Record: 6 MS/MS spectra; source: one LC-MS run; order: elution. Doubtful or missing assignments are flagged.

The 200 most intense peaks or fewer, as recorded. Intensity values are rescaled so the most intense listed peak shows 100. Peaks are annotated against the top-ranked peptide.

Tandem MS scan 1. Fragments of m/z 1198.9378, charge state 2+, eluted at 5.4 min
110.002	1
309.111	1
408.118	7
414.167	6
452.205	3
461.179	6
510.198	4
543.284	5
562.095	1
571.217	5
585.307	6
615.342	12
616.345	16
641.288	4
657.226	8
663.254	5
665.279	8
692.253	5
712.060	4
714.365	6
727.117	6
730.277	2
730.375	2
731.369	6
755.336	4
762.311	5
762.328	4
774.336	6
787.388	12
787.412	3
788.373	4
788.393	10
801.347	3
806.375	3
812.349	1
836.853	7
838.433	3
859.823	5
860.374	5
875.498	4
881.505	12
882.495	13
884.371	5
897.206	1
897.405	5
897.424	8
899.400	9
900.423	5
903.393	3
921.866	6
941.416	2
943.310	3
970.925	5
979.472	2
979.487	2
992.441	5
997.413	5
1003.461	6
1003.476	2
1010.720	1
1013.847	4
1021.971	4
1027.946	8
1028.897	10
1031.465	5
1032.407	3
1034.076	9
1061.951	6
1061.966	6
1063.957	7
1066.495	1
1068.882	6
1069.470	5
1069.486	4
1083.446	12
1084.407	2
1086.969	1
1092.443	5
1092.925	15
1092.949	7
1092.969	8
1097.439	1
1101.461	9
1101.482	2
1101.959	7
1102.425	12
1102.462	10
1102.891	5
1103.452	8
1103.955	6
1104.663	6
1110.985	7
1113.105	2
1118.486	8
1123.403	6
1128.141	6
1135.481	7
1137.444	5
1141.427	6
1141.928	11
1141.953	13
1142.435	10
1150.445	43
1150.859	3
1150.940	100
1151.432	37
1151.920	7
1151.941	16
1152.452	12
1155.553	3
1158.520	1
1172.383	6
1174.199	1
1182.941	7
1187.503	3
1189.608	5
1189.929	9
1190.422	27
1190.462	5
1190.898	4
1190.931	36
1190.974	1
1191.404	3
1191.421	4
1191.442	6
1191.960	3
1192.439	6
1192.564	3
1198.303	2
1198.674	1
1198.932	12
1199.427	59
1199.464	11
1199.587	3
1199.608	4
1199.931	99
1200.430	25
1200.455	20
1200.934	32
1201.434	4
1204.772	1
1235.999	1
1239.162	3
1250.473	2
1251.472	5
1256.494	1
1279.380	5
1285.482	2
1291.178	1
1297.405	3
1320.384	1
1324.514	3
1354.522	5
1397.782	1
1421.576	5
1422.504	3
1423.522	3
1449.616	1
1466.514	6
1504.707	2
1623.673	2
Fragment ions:
615.342  y5
787.388  y7 +GD
1003.461  y9 +SE
1118.486  y10 +D
1285.482  y11 +S(ph)
1279.380  b11
899.400  y8-NH3
1101.461  y10-NH3
1187.503  y11-H3PO4
1068.882  y19-NH3++
812.349  b8-H2O
1189.929  prec-H2O++
1190.422  prec-NH3++
1198.932  prec++
788.393  y7 M+1
1190.931  prec-NH3++ M+1
Likeliest peptide: ENQSEGKGS(ph)DS(ph)DSEGDNPEKK
Estimated confidence: toss-up
Next best: ENQS(ph)EGKGS(ph)DSDSEGDNPEKK (long shot); ENQS(ph)EGKGSDS(ph)DSEGDNPEKK (long shot)
The site of the modification is ambiguous.

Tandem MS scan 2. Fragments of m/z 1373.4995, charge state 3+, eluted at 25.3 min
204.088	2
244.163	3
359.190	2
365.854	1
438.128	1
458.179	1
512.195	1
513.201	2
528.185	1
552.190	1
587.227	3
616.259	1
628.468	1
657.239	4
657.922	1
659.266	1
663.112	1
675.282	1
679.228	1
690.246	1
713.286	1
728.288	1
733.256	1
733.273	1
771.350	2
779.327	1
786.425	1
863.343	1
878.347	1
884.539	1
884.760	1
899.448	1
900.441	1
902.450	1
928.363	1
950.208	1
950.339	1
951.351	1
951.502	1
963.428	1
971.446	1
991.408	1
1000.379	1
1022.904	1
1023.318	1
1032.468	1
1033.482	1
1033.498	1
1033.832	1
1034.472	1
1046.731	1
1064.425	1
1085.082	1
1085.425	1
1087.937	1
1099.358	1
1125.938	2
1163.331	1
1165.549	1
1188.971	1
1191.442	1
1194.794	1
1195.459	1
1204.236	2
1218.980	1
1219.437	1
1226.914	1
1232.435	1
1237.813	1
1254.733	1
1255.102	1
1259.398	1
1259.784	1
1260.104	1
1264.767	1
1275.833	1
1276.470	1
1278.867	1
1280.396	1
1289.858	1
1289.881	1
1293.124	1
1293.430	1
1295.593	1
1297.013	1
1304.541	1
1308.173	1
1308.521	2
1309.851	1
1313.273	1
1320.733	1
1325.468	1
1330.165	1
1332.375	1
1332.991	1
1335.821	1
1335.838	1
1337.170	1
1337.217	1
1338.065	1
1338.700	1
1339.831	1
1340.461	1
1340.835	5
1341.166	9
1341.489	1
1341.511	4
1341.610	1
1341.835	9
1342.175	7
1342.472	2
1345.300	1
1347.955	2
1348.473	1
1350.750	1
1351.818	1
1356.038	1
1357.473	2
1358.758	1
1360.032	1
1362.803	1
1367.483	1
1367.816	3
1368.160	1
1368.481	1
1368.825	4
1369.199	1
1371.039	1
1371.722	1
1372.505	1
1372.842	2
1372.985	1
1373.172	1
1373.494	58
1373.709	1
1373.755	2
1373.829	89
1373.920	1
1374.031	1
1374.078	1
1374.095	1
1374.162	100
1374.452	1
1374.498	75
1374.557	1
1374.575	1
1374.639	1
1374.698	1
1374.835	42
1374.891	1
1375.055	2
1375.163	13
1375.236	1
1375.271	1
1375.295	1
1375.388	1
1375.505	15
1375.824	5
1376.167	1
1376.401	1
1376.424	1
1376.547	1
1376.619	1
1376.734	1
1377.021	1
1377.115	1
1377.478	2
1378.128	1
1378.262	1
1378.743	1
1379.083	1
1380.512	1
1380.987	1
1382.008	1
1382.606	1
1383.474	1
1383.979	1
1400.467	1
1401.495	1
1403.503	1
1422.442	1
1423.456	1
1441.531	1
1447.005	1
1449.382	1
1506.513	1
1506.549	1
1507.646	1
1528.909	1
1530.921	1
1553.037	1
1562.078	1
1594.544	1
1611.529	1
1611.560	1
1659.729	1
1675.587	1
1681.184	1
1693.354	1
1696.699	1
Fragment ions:
244.163  y2 +PK
359.190  y3 +D
771.350  y7
899.448  y8 +K
713.286  y12++
950.339  y16++
1219.437  y20++
1276.470  y21++ +N
587.227  b6
1232.435  b21++
779.327  y14-H3PO4++
1125.938  b20-H3PO4++
1422.442  b24-NH3++
1340.835  prec-H3PO4+++
1367.483  prec-H2O+++
1367.816  prec-NH3+++
1373.494  prec+++
1341.166  prec-H3PO4+++ M+1
1341.489  prec-H3PO4+++ M+2
1341.511  prec-H3PO4+++ M+2
1341.835  prec-H3PO4+++ M+3
1368.160  prec-NH3+++ M+1
1373.829  prec+++ M+1
Likeliest peptide: LGGDEDGYEEEEDENSRQS(ph)EDDDS(ph)ETEKPEADDPK
Estimated confidence: long shot
Next best: LGGDEDGY(ph)EEEEDENSRQSEDDDS(ph)ETEKPEADDPK (long shot); LGGDEDGYEEEEDENS(ph)RQSEDDDS(ph)ETEKPEADDPK (long shot); LGGDEDGYEEEEDENS(ph)RQS(ph)EDDDSETEKPEADDPK (long shot)
The site of the modification is ambiguous.

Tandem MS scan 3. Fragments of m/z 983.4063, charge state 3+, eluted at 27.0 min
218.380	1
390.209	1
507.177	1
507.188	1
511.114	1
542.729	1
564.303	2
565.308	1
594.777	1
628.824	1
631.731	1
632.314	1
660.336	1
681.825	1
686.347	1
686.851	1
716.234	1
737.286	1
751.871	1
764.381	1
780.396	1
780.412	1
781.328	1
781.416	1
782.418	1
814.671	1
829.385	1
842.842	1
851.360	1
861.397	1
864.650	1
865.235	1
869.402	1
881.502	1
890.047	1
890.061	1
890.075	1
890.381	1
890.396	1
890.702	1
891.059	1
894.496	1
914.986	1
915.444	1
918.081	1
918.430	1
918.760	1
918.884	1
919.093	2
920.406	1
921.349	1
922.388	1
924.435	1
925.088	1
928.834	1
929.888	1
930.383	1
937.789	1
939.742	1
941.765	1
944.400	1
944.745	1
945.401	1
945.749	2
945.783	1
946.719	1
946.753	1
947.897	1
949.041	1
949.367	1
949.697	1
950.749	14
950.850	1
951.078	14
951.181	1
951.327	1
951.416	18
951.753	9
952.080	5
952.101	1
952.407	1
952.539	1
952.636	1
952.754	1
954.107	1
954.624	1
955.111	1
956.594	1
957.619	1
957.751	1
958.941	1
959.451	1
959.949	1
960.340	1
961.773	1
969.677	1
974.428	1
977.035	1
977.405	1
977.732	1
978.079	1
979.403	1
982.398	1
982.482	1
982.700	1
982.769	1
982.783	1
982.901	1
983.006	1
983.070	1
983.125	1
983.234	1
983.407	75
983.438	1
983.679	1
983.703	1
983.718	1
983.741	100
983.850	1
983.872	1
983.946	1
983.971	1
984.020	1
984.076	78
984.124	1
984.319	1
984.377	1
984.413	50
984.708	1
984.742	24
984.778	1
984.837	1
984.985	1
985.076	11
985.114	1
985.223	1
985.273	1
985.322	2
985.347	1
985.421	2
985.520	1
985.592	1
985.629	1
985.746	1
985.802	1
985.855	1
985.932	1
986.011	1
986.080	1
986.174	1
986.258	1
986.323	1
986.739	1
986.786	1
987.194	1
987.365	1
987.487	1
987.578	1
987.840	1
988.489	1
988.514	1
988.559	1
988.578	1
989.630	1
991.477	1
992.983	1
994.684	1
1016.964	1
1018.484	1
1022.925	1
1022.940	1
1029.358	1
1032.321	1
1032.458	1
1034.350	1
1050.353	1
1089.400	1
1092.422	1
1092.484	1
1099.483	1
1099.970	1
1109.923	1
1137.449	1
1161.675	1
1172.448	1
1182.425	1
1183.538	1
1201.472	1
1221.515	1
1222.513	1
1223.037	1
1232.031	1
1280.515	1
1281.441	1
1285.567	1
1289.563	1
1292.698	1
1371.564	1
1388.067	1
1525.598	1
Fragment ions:
390.209  y3 +SQR
780.412  y7
564.303  y10++ +PHL
628.824  y11++ +E
915.444  y16++
958.941  y17++ +S
1099.970  y19++ +S(ph)D
1221.515  y21++ +RS
890.047  y23+++ +PE
507.188  b4
1285.567  y23-H3PO4++
716.234  b12-H2O++
950.850  b16-H2O++
951.327  b16-NH3++
950.749  prec-H3PO4+++
977.405  prec-H2O+++
983.407  prec+++
781.416  y7 M+1
782.418  y7 M+2
890.381  y23+++ M+1
951.078  prec-H3PO4+++ M+1
951.416  prec-H3PO4+++ M+2
951.753  prec-H3PO4+++ M+3
959.451  y17++ M+1
959.949  y17++ M+2
977.732  prec-H2O+++ M+1
Likeliest peptide: LS(ph)PERSS(ph)DSESNENEPHLPHGVSQR
Estimated confidence: toss-up
Next best: LS(ph)PERS(ph)SDSESNENEPHLPHGVSQR (long shot)
The site of the modification is ambiguous.

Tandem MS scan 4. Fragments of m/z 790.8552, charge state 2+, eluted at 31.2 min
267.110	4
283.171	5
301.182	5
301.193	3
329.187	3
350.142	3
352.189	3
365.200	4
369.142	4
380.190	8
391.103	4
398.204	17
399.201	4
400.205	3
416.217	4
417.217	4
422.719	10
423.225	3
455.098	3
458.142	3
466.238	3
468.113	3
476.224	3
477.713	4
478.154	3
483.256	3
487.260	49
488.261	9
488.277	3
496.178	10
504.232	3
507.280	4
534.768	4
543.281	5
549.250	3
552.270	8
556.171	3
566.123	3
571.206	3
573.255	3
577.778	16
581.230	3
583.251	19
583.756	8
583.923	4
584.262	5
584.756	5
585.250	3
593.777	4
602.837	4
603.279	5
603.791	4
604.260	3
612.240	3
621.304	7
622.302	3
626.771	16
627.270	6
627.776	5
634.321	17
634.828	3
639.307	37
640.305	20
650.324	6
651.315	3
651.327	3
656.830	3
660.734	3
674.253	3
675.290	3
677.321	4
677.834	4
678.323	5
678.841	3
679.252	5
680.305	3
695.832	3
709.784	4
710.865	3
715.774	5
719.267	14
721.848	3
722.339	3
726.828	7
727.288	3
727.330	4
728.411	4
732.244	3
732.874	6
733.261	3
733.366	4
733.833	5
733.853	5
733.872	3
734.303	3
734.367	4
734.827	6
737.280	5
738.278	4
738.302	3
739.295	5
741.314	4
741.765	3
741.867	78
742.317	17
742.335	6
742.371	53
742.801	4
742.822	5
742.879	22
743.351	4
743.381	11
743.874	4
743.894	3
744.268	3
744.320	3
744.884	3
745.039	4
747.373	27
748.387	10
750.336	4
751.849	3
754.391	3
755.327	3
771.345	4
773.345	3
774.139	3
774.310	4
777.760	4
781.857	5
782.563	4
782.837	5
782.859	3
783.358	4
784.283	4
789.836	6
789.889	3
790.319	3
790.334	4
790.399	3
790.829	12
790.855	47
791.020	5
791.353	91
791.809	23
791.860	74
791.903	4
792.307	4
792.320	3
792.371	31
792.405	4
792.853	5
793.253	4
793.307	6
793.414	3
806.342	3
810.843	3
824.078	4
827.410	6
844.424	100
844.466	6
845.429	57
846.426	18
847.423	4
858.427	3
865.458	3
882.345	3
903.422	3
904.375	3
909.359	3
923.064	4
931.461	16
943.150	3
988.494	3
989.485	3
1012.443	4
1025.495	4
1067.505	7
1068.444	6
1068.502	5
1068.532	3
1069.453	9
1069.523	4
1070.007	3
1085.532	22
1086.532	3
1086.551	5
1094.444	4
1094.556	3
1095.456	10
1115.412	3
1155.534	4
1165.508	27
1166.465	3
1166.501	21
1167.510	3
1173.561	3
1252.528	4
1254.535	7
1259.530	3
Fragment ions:
487.260  y4
650.324  y5 +Y
747.373  y6 +P
844.424  y7 +P
422.719  y7++
931.461  y8 +S
466.238  y8++
988.494  y9 +G
1085.532  y10 +P
543.281  y10++
1252.528  y11 +S(ph)
626.771  y11++
726.828  y13++ +SI
755.327  y14++ +G
329.187  b4
496.178  b5 +S(ph)
737.280  b8 +PGS
1094.444  b11 +PPY
827.410  y7-NH3
1067.505  y10-H2O
577.778  y11-H3PO4++
634.321  y12-H3PO4++
677.834  y13-H3PO4++
398.204  b5-H3PO4
552.270  b7-H3PO4
639.307  b8-H3PO4
719.267  b8-H2O
741.867  prec-H3PO4++
781.857  prec-H2O++
790.855  prec++
488.261  y4 M+1
627.270  y11++ M+1
627.776  y11++ M+2
634.828  y12-H3PO4++ M+1
640.305  b8-H3PO4 M+1
651.327  y5 M+1
727.330  y13++ M+1
738.278  b8 M+1
742.371  prec-H3PO4++ M+1
742.879  prec-H3PO4++ M+2
743.381  prec-H3PO4++ M+3
845.429  y7 M+1
846.426  y7 M+2
847.423  y7 M+3
1068.502  y10-H2O M+1
1086.532  y10 M+1
Likeliest peptide: AGSIS(ph)PGSPPYPQSR
Estimated confidence: near certain
Next best: none close
Formula: C65H102N19O25P; Bonds covered: 10 of 14; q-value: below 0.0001; Stretches of unproven order: S3-I4, P12-R15

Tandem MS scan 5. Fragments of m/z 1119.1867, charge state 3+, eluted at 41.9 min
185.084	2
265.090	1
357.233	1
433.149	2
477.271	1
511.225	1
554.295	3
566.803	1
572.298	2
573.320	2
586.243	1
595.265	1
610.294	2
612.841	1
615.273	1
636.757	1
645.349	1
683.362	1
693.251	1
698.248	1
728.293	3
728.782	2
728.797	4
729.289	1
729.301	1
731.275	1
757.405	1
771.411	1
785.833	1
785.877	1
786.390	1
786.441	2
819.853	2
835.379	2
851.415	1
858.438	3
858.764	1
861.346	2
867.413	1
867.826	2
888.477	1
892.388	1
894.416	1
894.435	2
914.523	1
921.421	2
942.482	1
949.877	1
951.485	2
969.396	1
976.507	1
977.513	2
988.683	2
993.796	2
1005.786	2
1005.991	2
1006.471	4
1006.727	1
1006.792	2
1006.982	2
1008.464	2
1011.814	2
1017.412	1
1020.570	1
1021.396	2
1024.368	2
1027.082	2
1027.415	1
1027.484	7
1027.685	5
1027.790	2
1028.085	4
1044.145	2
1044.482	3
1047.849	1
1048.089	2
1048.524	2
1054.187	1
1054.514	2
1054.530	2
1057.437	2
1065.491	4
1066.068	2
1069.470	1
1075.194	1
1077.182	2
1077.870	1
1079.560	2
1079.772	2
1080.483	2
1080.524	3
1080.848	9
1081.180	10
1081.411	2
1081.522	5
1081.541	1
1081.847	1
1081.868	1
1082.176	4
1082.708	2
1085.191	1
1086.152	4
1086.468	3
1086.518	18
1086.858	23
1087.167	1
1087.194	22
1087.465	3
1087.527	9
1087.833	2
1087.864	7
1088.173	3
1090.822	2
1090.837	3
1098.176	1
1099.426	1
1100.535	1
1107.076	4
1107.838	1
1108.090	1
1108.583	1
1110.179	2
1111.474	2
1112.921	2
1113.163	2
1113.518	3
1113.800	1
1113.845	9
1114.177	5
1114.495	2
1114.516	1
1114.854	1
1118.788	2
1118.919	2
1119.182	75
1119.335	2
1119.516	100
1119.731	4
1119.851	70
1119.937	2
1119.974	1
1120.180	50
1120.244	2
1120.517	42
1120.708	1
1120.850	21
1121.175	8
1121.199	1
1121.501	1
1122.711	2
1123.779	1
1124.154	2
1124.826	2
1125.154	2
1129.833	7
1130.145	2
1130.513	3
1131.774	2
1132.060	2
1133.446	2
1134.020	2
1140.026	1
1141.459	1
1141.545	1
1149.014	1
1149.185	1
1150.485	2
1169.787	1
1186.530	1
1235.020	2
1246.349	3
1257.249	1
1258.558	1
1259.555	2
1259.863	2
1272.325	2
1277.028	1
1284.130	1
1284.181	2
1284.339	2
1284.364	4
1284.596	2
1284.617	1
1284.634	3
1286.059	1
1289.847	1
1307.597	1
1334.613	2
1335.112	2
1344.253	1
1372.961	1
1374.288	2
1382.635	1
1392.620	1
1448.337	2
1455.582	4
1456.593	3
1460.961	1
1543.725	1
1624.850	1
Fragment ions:
1455.582  y12
728.293  y12++
892.388  y15++ +QSL
949.877  y16++ +D
1235.020  y22++
1392.620  y25++ +TLT
572.298  b6
786.441  b8 +TL
894.435  b18++
1107.076  b22++
861.346  y7-H3PO4
819.853  y14-NH3++
969.396  y17-H2O++
1141.459  y20-NH3++
1277.028  y23-NH3++
554.295  b6-H2O
942.482  b19-NH3++
1086.518  prec-H3PO4+++
1113.163  prec-H2O+++
1113.518  prec-NH3+++
1119.182  prec+++
728.797  y12++ M+1
729.301  y12++ M+2
1086.858  prec-H3PO4+++ M+1
1087.194  prec-H3PO4+++ M+2
1087.527  prec-H3PO4+++ M+3
1113.845  prec-NH3+++ M+1
1114.177  prec-NH3+++ M+2
1114.516  prec-NH3+++ M+3
1119.516  prec+++ M+1
1119.851  prec+++ M+2
1120.180  prec+++ M+3
1456.593  y12 M+1
Likeliest peptide: KATDGVTLTGINQTGDQSLPSKPSSVS(ph)S(ph)YEK
Estimated confidence: long shot
Next best: KATDGVTLTGINQTGDQSLPSKPSS(ph)VSS(ph)YEK (long shot); KATDGVTLTGINQTGDQSLPSKPSS(ph)VS(ph)SYEK (long shot); KATDGVTLTGINQTGDQSLPSKPSSVSS(ph)Y(ph)EK (long shot)
The site of the modification is ambiguous.

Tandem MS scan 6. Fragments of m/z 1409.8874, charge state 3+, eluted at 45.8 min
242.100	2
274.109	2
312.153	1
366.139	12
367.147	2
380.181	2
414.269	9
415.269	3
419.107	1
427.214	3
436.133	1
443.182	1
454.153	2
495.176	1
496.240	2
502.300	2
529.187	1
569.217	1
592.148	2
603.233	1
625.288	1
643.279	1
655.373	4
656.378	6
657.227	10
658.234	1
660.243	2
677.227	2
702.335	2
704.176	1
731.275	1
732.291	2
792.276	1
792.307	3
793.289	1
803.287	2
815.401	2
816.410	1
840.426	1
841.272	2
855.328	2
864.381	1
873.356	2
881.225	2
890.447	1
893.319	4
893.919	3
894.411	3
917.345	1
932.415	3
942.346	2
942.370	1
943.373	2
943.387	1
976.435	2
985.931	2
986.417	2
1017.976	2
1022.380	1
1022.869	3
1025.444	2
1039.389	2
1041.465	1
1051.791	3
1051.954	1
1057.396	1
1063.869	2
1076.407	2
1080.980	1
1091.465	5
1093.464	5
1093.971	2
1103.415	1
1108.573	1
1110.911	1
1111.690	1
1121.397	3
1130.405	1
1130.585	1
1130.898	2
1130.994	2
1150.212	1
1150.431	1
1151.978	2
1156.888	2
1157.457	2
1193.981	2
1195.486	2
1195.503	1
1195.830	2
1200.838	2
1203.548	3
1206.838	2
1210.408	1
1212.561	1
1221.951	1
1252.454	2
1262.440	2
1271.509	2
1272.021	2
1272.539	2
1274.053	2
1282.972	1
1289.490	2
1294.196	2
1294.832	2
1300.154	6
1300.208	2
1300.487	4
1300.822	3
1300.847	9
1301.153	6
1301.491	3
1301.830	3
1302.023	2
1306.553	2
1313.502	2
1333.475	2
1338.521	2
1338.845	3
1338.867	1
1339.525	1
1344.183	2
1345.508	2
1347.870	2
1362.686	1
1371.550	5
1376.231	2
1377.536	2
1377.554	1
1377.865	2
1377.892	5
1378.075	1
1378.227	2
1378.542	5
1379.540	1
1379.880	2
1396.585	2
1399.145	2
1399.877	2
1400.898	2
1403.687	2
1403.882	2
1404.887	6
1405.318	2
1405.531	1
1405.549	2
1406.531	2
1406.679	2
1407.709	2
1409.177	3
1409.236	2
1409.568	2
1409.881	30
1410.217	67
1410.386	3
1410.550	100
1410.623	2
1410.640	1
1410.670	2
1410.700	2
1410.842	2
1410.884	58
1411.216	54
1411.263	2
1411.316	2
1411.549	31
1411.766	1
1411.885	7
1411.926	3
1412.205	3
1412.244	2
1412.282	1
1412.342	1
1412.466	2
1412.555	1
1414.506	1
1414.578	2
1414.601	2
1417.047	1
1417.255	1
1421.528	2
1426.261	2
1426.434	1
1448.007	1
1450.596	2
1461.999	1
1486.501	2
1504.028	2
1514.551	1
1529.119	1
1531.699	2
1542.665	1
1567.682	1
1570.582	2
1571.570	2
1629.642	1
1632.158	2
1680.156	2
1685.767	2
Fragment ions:
414.269  y4
655.373  y7 +PGS
815.401  y8 +C(cam)
1203.548  y11 +LDC(cam)
1403.687  y13 +SI
702.335  y13++
1093.464  y20++
1271.509  y24++
1300.154  y35+++
427.214  b4
643.279  b6 +SE
873.356  b8 +DD
976.435  y18-H2O++
312.153  b3-H2O
496.240  b5-H2O
625.288  b6-H2O
855.328  b8-H2O
942.370  b9-H2O
1057.396  b10-H2O
1121.397  b20-NH3++
1448.007  b26-NH3++
1504.028  b27-H2O++
1403.882  prec-H2O+++
1409.881  prec+++
415.269  y4 M+1
816.410  y8 M+1
943.373  b9-H2O M+1
1093.971  y20++ M+1
1272.021  y24++ M+1
1300.487  y35+++ M+1
1300.822  y35+++ M+2
1301.153  y35+++ M+3
1410.217  prec+++ M+1
1410.550  prec+++ M+2
Likeliest peptide: ESLPSEDDSDQRC(cam)S(ph)PSGDSEGGEYC(cam)SILDC(cam)C(cam)PGSPVAK
Estimated confidence: long shot
Next best: ESLPS(ph)EDDSDQRC(cam)SPSGDSEGGEYC(cam)SILDC(cam)C(cam)PGSPVAK (long shot); ES(ph)LPSEDDSDQRC(cam)SPSGDSEGGEYC(cam)SILDC(cam)C(cam)PGSPVAK (long shot); ESLPSEDDS(ph)DQRC(cam)SPSGDSEGGEYC(cam)SILDC(cam)C(cam)PGSPVAK (long shot)
The site of the modification is ambiguous.

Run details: The biological material was derived from Homo sapiens. The peptides result from digestion with trypsin. MS/MS acquired on autoflex.